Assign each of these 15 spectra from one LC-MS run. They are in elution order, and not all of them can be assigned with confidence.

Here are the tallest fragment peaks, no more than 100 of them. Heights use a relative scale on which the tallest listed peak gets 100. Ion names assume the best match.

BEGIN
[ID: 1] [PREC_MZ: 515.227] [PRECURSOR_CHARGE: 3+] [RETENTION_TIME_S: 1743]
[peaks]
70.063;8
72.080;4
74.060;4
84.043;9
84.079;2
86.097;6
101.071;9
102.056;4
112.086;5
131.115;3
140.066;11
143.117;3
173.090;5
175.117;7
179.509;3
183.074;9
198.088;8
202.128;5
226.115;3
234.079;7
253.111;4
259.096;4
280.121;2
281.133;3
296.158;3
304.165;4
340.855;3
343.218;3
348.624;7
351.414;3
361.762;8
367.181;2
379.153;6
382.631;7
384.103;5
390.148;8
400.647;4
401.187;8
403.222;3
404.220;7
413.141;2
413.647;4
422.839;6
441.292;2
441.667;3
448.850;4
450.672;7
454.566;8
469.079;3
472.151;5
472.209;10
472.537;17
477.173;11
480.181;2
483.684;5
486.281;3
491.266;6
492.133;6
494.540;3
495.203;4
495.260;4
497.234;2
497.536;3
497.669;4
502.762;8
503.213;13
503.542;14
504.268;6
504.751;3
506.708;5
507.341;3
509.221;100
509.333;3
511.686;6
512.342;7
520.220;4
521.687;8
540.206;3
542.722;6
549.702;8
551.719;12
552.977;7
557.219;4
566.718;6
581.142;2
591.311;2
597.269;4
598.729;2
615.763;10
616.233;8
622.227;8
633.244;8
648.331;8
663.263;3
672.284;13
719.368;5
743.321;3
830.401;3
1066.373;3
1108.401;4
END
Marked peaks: imm(V) 72.08, imm(T) 74.06, imm(E-H2O) 84.04, imm(L/I) 86.10, imm(Q) 101.07, a1 102.06, imm(R-NH3) 112.09, a2 173.09, y1 175.12, b2-H2O 183.07, y5^2+ 296.16, y2 304.17, y3 403.22, y13^3+ 472.21, y4 504.27, p-H2O^3+ 509.22, y10-H2O^2+ 542.72, y10^2+ 551.72, y5 591.31, y11^2+ 615.76, y6 648.33, y12^2+ 672.28, y7 719.37, y8-H2O 830.40
Leading candidate: EALQDTEAGSTVER and a potassium ion in place of a proton (+37.956 Da), position not fixed by the fragments (0.90)
Organism: Haloferax mediterranei

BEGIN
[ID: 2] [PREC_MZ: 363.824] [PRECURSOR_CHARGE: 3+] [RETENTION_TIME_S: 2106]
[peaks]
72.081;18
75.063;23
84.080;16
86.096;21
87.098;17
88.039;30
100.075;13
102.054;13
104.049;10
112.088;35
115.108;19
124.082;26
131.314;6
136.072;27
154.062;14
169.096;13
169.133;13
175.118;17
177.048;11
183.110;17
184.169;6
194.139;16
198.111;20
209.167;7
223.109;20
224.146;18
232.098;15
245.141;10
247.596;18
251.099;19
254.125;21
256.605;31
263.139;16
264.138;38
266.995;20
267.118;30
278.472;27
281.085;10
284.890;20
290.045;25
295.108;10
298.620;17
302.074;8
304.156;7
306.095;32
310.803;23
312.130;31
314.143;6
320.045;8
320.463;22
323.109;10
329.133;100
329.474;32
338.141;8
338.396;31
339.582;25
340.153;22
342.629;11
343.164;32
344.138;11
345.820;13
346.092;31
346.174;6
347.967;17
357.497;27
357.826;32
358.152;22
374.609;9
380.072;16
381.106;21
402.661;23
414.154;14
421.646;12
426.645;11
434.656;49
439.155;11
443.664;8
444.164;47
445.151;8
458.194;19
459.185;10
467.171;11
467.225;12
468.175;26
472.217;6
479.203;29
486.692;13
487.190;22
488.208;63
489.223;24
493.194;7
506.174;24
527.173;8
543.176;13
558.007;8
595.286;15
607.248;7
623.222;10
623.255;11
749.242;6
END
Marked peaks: nothing assigned
Leading candidate: unassigned

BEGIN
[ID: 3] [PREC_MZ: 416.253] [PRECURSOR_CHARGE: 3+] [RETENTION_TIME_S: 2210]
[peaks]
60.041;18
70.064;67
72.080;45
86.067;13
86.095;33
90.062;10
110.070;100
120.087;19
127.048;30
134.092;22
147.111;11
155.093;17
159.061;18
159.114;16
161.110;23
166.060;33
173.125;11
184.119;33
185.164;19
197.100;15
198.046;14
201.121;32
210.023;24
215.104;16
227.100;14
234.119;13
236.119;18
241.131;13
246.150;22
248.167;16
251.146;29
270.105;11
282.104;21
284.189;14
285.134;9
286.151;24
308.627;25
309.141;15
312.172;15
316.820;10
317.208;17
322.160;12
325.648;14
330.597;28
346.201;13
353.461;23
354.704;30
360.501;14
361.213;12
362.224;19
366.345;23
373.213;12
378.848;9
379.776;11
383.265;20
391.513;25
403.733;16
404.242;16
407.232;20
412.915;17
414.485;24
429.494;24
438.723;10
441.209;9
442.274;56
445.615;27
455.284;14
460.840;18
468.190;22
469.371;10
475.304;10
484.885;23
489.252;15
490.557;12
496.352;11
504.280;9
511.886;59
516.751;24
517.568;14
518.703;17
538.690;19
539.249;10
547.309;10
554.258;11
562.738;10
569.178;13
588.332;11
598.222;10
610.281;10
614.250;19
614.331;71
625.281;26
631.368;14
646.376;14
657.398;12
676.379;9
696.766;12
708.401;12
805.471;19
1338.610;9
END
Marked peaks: nothing assigned
Leading candidate: unknown

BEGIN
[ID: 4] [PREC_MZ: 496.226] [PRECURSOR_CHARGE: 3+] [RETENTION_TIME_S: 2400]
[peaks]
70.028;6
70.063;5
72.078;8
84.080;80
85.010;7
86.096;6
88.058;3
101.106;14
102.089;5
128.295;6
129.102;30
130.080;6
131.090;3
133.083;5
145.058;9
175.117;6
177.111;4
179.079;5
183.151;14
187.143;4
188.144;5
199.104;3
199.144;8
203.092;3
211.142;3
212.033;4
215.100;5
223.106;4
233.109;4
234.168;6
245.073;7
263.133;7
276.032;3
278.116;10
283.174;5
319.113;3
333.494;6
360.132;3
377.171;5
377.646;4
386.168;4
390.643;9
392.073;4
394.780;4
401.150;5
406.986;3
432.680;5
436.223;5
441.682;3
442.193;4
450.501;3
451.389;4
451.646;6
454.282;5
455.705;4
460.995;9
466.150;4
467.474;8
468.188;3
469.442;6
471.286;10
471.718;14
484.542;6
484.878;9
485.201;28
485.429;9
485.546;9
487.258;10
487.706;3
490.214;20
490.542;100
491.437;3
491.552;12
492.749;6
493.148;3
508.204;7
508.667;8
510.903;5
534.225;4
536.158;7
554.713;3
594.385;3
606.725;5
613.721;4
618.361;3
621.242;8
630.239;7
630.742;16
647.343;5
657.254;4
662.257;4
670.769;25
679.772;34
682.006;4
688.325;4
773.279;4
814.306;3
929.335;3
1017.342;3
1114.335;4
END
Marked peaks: imm(P) 70.06, imm(V) 72.08, imm(K-NH3) 84.08, imm(L/I) 86.10, a1 101.11, y1-H2O 129.10, b2-NH3 211.14, y7-H2O^2+ 441.68, y4 471.29, p-H2O^3+ 490.21, p-NH3^3+ 490.54, y8^2+ 508.20, y5 618.36, y10-H2O^2+ 621.24, y10^2+ 630.24, b11-NH3^2+ 662.26, b11^2+ 670.77, y11^2+ 679.77
Leading candidate: KVDEDEDFPLNK + a potassium ion in place of a proton (+37.956 Da) (site open) (0.80); or something unlisted (0.20)

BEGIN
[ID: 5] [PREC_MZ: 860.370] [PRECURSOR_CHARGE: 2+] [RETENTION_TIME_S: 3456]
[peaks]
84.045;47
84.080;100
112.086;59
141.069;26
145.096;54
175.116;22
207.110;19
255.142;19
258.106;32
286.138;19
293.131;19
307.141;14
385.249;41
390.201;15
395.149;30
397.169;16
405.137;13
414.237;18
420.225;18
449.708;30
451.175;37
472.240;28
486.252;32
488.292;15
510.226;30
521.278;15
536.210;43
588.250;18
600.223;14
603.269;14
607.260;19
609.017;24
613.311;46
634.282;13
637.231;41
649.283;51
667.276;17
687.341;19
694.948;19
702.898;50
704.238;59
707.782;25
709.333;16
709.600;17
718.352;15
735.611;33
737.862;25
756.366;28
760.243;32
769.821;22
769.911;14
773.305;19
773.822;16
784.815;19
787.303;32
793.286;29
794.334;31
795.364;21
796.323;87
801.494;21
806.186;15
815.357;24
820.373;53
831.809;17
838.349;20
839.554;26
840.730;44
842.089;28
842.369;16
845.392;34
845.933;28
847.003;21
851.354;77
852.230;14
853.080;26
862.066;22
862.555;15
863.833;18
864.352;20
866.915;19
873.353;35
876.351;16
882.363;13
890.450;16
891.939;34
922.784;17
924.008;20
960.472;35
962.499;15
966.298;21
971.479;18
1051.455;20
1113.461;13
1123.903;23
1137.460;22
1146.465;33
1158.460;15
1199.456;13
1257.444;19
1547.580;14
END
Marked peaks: imm(E-H2O) 84.05, imm(K-NH3) 84.08, y2 307.14, b4-H2O 405.14, y3 420.23, y9-NH3^2+ 472.24, y4 521.28, b6 607.26, y12^2+ 649.28, b7 760.24, p-H2O^2+ 851.35, y9 960.47, y10 1113.46, b12 1199.46
Leading candidate: GSDYLADAPAAETLC(+57.02)K with a potassium ion in place of a proton (+37.956 Da) (unlocalised) (0.25); or something unlisted (0.75)

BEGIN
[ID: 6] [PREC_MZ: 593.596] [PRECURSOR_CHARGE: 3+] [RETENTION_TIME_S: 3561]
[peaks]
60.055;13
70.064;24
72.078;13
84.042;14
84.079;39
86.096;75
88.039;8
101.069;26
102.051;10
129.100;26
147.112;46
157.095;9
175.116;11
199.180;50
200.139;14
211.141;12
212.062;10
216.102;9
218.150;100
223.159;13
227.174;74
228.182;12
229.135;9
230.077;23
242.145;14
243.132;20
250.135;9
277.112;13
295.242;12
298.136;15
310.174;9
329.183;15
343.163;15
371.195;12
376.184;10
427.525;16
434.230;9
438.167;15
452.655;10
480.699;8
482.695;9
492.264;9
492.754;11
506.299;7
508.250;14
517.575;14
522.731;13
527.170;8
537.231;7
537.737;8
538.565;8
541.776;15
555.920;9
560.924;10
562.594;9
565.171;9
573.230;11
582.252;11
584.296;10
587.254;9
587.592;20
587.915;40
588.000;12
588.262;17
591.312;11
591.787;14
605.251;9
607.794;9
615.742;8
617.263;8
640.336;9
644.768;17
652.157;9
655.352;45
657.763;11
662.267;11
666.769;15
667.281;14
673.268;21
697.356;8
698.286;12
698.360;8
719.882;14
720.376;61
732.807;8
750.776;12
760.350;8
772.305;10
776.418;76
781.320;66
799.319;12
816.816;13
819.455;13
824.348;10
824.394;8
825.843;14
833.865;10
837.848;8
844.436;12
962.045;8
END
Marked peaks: nothing assigned
Leading candidate: unassigned

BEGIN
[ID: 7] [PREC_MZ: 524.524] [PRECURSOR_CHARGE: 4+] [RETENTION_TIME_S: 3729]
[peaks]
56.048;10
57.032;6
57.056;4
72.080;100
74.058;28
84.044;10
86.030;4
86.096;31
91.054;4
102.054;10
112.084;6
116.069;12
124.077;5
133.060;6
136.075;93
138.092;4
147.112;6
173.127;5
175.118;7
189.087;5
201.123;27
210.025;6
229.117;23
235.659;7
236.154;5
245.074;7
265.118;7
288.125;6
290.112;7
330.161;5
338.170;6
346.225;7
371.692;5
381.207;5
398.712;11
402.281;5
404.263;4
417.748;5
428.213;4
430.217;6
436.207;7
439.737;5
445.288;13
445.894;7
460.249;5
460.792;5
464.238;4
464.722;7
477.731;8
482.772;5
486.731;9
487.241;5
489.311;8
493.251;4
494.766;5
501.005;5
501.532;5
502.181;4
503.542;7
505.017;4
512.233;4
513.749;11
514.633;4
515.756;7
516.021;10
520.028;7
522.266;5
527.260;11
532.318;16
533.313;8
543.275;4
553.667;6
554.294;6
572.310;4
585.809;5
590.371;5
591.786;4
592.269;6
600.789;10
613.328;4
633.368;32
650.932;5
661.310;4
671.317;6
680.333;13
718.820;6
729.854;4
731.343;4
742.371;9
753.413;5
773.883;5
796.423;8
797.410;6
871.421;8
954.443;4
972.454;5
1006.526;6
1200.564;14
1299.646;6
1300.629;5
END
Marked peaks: imm(V) 72.08, imm(T) 74.06, imm(E-H2O) 84.04, imm(L/I) 86.10, imm(E) 102.05, imm(Y) 136.08, y1 175.12, internal TS 189.09, a2 201.12, b2 229.12, internal DE 245.07, internal YT 265.12, y2 346.23, b6^2+ 371.69, y6^2+ 398.71, b7^2+ 436.21, y7-NH3^2+ 439.74, y3 445.29, b8-H2O^2+ 477.73, b8^2+ 486.73, p-H2O^4+ 520.03, b9-H2O^2+ 527.26, y4 532.32, b10-H2O^2+ 591.79, b10-NH3^2+ 592.27, b10^2+ 600.79, b5 613.33, y5 633.37, b6 742.37, y6 796.42, b7 871.42, b8-H2O 954.44, b8 972.45, y8-H2O 1006.53, b10 1200.56, b11 1299.65
Leading candidate: VERIDEETVEVYTSVK(+43.01)R (0.90)
PTMs: carbamylation on K16 | Elemental formula: C89H147N25O33 | Monoisotopic mass: 2094.0593 Da | Matched intensity: 60% | Bonds covered: 12 of 16 | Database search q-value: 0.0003 | Organism: Haloferax mediterranei | Order not fixed by the main ion series: V1-E2, R3-D5, V9-E10

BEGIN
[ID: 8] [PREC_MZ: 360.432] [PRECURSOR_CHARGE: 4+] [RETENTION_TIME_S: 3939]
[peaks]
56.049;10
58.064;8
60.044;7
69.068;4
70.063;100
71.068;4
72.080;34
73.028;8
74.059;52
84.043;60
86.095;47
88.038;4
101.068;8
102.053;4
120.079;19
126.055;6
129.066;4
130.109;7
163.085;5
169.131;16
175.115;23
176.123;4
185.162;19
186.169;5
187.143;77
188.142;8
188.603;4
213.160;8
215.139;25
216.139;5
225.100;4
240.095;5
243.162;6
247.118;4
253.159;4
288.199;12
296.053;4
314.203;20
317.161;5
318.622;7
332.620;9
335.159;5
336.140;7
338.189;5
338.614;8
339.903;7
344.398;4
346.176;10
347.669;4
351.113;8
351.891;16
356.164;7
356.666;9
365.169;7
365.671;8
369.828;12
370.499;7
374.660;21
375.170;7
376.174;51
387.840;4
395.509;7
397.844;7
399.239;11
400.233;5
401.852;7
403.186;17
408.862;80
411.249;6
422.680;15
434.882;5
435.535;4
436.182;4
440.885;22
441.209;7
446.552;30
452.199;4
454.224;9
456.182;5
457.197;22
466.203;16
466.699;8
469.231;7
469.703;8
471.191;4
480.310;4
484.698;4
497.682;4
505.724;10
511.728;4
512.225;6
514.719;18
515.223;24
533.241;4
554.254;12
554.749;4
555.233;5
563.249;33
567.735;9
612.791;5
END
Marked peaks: imm(S) 60.04, imm(P) 70.06, imm(P) iso1 71.07, imm(V) 72.08, a1 74.06, imm(Q-NH3) 84.04, imm(L/I) 86.10, imm(F) 120.08, y1 175.12, a2 187.14, b2 215.14, y2 288.20, b3 314.20, p-NH3^4+ 356.16, y3-NH3 399.24, b4 411.25, y6^2+ 422.68, y7-H2O^2+ 457.20, y7^2+ 466.20, y8-H2O^2+ 505.72, y8^2+ 514.72, y9-H2O^2+ 554.25, y9-NH3^2+ 554.75, y9^2+ 563.25, y10^2+ 612.79
Leading candidate: TLVPPSDFQQLR and a calcium ion in place of two protons (+37.947 Da), position not fixed by the fragments (0.90)
Organism: Haloferax mediterranei

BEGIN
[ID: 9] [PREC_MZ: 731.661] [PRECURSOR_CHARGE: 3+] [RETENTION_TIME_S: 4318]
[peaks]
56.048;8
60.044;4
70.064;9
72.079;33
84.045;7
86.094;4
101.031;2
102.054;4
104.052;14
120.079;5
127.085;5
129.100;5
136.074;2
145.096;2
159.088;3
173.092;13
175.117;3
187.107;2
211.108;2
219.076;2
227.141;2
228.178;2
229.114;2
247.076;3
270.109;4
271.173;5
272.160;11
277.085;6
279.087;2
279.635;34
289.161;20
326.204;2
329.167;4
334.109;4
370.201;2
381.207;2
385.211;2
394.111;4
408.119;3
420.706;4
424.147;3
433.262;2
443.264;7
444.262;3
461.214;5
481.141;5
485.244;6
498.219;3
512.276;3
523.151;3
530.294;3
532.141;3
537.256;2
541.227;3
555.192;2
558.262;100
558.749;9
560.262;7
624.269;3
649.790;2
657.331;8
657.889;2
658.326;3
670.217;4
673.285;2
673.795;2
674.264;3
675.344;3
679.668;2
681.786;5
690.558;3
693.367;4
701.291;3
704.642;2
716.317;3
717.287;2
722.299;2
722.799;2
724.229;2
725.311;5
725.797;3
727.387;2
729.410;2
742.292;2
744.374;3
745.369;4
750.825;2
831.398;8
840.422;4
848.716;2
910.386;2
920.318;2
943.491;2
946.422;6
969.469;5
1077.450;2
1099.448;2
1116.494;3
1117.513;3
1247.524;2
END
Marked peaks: imm(S) 60.04, imm(P) 70.06, imm(V) 72.08, imm(E-H2O) 84.05, imm(E) 102.05, imm(M) 104.05, imm(F) 120.08, imm(Y) 136.07, a2 145.10, b2 173.09, y1 175.12, internal SV 187.11, internal MD 247.08, internal PGD 270.11, b3 272.16, internal EM(+15.99) 277.09, y5^2+ 279.64, y2 289.16, y6^2+ 329.17, internal MDS 334.11, internal M(+15.99)MD 394.11, b4 443.26, y4 461.21, internal M(+15.99)MDS 481.14, b8^2+ 485.24, b5-H2O 512.28, internal EM(+15.99)MD 523.15, b5 530.29, y5-NH3 541.23, internal FEM(+15.99)M 555.19, y5 558.26, b9^2+ 558.75, b10^2+ 624.27, y6 657.33, b11-NH3^2+ 673.29, b6-H2O 675.34, b11^2+ 681.79, b6 693.37, b12^2+ 725.31, y13-NH3^2+ 742.29, y7 744.37, y8 831.40, b7 840.42, y9 946.42, b8 969.47, y10 1077.45, b9 1116.49, b10 1247.52
Leading candidate: TAVK(+43.01)SYFEM(+15.99)MDSSVPGDNR (0.80); or something unlisted (0.20)

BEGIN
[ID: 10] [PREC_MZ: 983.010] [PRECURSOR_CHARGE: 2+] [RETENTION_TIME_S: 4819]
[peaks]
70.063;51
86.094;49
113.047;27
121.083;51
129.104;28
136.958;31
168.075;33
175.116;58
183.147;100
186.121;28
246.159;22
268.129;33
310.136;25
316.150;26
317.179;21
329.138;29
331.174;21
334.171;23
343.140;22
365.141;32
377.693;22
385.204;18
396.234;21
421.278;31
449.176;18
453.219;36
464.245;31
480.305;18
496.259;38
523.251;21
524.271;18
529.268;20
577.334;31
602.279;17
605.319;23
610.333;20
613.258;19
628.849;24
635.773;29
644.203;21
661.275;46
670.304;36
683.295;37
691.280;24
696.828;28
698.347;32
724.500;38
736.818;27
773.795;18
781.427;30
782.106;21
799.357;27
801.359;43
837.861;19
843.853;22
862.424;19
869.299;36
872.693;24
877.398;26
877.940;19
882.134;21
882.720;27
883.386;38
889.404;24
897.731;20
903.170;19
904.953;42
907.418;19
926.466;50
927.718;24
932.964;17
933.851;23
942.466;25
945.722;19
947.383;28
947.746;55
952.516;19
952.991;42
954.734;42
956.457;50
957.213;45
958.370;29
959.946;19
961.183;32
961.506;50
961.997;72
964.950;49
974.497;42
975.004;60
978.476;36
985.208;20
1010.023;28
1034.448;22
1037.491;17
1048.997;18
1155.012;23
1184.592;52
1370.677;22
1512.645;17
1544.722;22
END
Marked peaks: imm(P) 70.06, imm(L/I) 86.09, y1 175.12, a2 183.15, y2 246.16, b4 421.28, b6-H2O 577.33, b7 781.43, y15^2+ 877.94, y16^2+ 926.47, p-NH3^2+ 974.50, p-NH3^2+ iso1 975.00, y10 1184.59, y11 1370.68, y13 1544.72
Leading candidate: LPPISSWPDNVNLDK(+43.01)AR (0.35); or something unlisted (0.65)

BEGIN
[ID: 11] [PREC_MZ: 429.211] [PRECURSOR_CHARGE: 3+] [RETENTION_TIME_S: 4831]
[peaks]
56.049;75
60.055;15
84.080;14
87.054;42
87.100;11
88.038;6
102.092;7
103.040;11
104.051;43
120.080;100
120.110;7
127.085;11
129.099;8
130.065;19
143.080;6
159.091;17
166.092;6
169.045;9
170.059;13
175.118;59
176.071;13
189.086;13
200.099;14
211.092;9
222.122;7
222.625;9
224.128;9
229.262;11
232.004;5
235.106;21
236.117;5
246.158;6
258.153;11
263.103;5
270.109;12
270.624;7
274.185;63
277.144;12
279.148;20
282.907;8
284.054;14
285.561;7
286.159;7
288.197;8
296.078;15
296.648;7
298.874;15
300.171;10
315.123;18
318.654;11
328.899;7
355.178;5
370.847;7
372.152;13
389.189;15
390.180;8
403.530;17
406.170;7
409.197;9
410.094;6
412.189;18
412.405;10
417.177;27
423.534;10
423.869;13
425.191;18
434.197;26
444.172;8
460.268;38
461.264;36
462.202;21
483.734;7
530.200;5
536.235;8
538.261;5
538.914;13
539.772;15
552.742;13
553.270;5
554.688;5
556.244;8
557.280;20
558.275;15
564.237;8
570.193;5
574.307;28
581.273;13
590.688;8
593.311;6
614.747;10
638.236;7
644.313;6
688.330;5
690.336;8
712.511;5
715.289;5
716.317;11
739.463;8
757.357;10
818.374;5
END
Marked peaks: imm(N) 87.05, imm(D) 88.04, imm(M) 104.05, imm(F) 120.08, imm(W) 159.09, y1 175.12, y3-NH3^2+ 222.12, a2 235.11, b2 263.10, y2 274.19, y4-NH3^2+ 279.15, b3-NH3 417.18, p-NH3^3+ 423.53, p-NH3^3+ iso1 423.87, b3 434.20, y3 460.27, a4 553.27, b8^2+ 556.24, y4-NH3 557.28, b4-NH3 564.24, y4 574.31, b4 581.27, y5-NH3 688.33
Leading candidate: FDK(+43.01)FMNWVR (0.80); or (+43.01)-FDKFMNWVR (0.10)
Positional isomers that this scan does not fully resolve.
Organism: Haloferax mediterranei

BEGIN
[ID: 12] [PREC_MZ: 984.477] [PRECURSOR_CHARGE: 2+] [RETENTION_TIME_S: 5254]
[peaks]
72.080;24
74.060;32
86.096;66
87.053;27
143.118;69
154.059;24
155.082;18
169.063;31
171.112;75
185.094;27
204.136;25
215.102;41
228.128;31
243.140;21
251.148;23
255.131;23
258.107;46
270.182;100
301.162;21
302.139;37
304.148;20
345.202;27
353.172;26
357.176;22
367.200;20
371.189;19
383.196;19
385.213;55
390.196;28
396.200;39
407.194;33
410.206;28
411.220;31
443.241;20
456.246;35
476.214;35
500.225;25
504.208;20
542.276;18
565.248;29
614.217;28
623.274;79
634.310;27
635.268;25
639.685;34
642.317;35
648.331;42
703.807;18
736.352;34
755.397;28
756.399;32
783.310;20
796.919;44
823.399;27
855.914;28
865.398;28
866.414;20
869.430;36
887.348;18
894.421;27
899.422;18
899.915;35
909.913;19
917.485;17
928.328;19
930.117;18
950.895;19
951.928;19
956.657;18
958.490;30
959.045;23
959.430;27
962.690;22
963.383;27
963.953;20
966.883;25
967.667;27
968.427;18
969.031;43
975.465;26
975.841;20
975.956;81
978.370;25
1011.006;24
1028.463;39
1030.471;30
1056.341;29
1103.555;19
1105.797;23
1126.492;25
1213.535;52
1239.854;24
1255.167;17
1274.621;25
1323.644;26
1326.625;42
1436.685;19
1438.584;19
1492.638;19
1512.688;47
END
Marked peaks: imm(V) 72.08, imm(L/I) 86.10, a2 143.12, b2 171.11, internal AGE 258.11, b3 270.18, internal EIN 357.18, b4-H2O 367.20, internal AGEI 371.19, b4 385.21, b5 456.25, y4 476.21, y5 623.27, b7 642.32, y6 736.35, b8 755.40, y7 865.40, b9 869.43, y16^2+ 899.42, p-H2O^2+ 975.47, p-NH3^2+ 975.96, y8 1028.46, b11 1103.56, y10 1213.54, y11 1326.63, y13 1512.69
Leading candidate: AVVDAGEINAYEIFS(+27.99)GER (0.85); or something unlisted (0.15)
PTMs: formylation on S15 | Elemental formula: C86H130N22O31 | Monoisotopic mass: 1966.9272 Da | Matched intensity: 37% | Bonds covered: 12 of 17 | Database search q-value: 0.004 | Organism: Haloferax mediterranei | Order not fixed by the main ion series: A1-V2, G6-E7, S15-R18

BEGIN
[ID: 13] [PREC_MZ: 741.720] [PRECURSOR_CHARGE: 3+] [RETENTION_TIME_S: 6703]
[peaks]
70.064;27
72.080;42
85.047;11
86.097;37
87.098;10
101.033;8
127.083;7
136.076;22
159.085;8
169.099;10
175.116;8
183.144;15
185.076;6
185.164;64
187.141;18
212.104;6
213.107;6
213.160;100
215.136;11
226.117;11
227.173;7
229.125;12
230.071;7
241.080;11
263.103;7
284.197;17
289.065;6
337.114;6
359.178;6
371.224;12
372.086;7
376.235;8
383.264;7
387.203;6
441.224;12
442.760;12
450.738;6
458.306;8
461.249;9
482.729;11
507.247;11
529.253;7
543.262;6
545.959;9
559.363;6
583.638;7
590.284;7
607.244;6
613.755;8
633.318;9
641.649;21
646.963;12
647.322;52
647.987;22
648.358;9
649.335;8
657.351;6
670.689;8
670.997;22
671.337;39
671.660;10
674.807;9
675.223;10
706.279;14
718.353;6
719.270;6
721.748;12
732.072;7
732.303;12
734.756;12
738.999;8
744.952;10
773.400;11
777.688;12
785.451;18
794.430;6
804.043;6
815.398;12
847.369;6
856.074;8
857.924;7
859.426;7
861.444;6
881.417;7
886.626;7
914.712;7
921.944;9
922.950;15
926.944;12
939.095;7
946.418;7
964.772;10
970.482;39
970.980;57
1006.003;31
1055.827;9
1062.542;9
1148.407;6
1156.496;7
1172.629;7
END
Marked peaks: imm(P) 70.06, imm(V) 72.08, imm(L/I) 86.10, y1 175.12, a2 185.16, internal PGG 212.10, b2 213.16, internal APG 226.12, b3 284.20, y8^2+ 450.74, y4 458.31, y5 559.36, y18^3+ 647.32, y19^3+ 671.00, y19^3+ iso1 671.34, y7 785.45, y14^2+ 815.40, y17^2+ 921.94, y18^2+ 970.48, y18^2+ iso1 970.98, y19^2+ 1006.00, y20^2+ 1062.54
Leading candidate: VLAPGGVFAVNEFDPETLLGR + a sodium ion in place of a proton (+21.982 Da) (site open) (0.90)
Organism: Haloferax mediterranei

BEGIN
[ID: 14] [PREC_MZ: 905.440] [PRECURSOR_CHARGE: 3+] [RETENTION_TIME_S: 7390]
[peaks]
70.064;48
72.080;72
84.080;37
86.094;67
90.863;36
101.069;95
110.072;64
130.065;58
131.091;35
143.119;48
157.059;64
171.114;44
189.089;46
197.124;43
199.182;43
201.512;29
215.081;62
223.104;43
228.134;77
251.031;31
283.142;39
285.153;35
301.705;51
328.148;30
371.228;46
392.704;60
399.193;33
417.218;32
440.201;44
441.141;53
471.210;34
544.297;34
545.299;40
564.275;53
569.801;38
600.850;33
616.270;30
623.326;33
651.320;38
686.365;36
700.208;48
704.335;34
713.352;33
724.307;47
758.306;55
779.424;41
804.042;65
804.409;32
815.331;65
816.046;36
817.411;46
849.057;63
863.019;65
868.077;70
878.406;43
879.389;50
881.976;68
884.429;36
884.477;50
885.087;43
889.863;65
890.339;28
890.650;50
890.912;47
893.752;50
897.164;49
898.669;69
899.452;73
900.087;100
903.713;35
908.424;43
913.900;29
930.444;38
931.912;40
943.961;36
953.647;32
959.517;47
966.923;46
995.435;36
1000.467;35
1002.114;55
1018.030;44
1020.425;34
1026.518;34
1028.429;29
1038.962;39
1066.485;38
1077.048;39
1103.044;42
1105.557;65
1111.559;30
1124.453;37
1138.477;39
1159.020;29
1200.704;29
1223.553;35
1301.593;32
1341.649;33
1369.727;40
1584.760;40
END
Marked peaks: imm(V) 72.08, imm(K-NH3) 84.08, imm(L/I) 86.09, a2 143.12, b2 171.11, y4 545.30, y10^2+ 600.85, y13^2+ 779.42, b15^2+ 878.41, p-H2O^3+ 899.45, b16^2+ 913.90, y8 959.52, y17^2+ 1018.03, y19^2+ 1159.02, y10 1200.70
Leading candidate: IGVQEDWGAYIEDLKAEITEQLR plus a calcium ion in place of two protons (+37.947 Da), site not determined (0.40); or something unlisted (0.60)

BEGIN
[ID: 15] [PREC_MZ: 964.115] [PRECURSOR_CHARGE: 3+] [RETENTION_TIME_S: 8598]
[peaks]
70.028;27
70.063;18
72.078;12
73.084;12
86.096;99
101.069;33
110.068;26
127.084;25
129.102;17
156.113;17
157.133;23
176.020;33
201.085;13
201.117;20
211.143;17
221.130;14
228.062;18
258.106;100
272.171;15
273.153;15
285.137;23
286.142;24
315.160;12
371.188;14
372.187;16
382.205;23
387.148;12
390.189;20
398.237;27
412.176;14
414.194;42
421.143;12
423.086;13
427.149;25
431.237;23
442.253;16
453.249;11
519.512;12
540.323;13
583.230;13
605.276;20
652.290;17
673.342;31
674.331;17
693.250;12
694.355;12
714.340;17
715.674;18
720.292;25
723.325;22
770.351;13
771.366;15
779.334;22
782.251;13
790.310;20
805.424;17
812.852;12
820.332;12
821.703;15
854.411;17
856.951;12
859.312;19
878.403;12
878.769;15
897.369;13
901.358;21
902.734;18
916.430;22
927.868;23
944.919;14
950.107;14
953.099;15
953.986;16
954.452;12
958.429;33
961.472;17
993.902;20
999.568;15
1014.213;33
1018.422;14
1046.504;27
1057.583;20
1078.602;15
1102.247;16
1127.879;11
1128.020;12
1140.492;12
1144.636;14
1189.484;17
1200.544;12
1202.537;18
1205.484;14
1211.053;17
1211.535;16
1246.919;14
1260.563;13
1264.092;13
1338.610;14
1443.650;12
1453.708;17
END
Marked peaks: imm(P) 70.06, imm(V) 72.08, imm(L/I) 86.10, b3 258.11, y2 272.17, b4 371.19, y10^2+ 673.34, y21^3+ 878.40, p-NH3^3+ 958.43, y19-NH3^2+ 1202.54, y19^2+ 1211.05, y20^2+ 1260.56, y11-NH3 1443.65
Leading candidate: GEALVGELISFFEDYYDDFTIRPR with a calcium ion in place of two protons (+37.947 Da) (unlocalised) (0.40); or something unlisted (0.60)

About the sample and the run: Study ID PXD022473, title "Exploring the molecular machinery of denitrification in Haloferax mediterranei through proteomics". Material from Haloferax mediterranei ATCC 33500 was analysed. The sample: strain: R-4 (ATCC 33500); material: membrane fraction (detergent micelles); genotype: wild type; treatment: anaerobic with 50 mM nitrate (denitrifying); time: 6 days anaerobic incubation; medium: 20% salt water with 0.5% yeast extract; extract: Triton X-100 solubilised membrane proteins; method: reversed-phase peptide LC, positive ESI QTOF, Auto MS/MS. The protein sample was treated with trypsin for digestion. Note that fragmentation was by CID.